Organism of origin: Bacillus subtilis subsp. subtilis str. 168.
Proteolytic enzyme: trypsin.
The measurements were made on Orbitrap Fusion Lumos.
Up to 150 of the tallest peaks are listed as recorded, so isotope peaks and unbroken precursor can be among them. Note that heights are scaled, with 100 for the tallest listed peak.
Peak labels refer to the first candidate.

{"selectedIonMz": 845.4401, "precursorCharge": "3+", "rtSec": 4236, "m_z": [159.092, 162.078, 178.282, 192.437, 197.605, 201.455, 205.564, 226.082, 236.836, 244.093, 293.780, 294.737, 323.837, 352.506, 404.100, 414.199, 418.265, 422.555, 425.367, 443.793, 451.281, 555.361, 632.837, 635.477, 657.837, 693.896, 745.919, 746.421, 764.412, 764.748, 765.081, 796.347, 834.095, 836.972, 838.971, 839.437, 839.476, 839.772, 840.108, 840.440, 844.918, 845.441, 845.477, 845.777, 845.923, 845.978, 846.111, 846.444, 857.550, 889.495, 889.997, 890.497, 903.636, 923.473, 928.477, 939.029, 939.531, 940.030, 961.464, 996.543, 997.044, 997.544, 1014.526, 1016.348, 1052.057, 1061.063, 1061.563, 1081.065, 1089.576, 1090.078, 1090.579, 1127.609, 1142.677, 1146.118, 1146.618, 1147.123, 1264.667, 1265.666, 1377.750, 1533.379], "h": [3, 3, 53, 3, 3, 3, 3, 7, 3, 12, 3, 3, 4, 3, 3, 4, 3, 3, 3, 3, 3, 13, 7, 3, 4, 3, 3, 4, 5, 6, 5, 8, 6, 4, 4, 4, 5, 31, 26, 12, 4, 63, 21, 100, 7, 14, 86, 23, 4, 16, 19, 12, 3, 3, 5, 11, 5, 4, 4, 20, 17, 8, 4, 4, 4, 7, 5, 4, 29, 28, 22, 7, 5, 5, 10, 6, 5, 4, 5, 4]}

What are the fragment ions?
226.082 = b(2)-18, 244.093 = b(2), 414.199 = b(4), 555.361 = y(5), 632.837 = y(11)^2, 745.919 = y(13)^2, 746.421 = y(13)^2 iso1, 764.412 = y(21)^3, 764.748 = y(21)^3 iso1, 765.081 = y(21)^3 iso2, 838.971 = y(15)^2, 839.437 = precursor-18^3, 839.476 = y(15)^2 iso1, 839.772 = precursor-17^3, 840.108 = precursor-17^3 iso1, 840.440 = precursor-17^3 iso2, 845.441 = precursor^3, 845.777 = precursor^3 iso1, 846.111 = precursor^3 iso2, 846.444 = precursor^3 iso3, 889.495 = y(16)^2, 889.997 = y(16)^2 iso1, 890.497 = y(16)^2 iso2, 928.477 = y(8), 939.029 = y(17)^2, 939.531 = y(17)^2 iso1, 940.030 = y(17)^2 iso2, 996.543 = y(18)^2, 997.044 = y(18)^2 iso1, 997.544 = y(18)^2 iso2, 1052.057 = y(19)-18^2, 1061.063 = y(19)^2, 1061.563 = y(19)^2 iso1, 1081.065 = y(20)-17^2, 1089.576 = y(20)^2, 1090.078 = y(20)^2 iso1, 1090.579 = y(20)^2 iso2, 1127.609 = y(10), 1146.118 = y(21)^2, 1146.618 = y(21)^2 iso1, 1147.123 = y(21)^2 iso2, 1264.667 = y(11), 1265.666 = y(11) iso1, 1377.750 = y(12)

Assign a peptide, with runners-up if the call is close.
ENLGEDVTSVLIHAKEEDVPAIR, 0.99